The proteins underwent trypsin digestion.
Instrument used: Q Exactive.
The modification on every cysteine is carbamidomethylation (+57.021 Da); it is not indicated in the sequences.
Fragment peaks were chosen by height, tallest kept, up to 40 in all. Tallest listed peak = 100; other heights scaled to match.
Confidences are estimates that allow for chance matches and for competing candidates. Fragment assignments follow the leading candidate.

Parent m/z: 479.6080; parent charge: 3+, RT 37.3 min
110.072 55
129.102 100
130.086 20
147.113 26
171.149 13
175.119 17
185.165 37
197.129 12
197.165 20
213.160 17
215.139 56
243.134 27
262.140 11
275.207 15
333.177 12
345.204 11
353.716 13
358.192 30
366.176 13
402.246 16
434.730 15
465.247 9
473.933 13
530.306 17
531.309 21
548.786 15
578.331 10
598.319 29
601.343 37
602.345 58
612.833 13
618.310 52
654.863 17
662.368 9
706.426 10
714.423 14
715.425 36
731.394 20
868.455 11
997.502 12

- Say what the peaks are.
  * 147.113 = y1+
* 262.140 = y2+
* 333.177 = y3+
* 618.310 = y6+
* 731.394 = y7+
* 868.455 = y8+
* 434.730 = y8++
* 997.502 = y9+
* 548.786 = y10++
* 598.319 = y11++
* 654.863 = y12++
* 706.426 = b6+
* 353.716 = b6++
* 129.102 = y1-H2O+
* 130.086 = y1-NH3+
* 345.204 = b6-NH3++
* 473.933 = p-NH3+++
* 366.176 = internal-VEH
* 465.247 = internal-VVEH
* 110.072 = H immonium

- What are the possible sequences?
  - KIVVEHLGVEADK, probability 99%

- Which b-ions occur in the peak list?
  b6.

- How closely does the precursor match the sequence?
  m/z (calc) = 479.6084; error = -0.9 ppm.

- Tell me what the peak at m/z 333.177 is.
  The ion observed at m/z 333.177 is y3+. It represents the last 3 residues (ADK), charge 1+.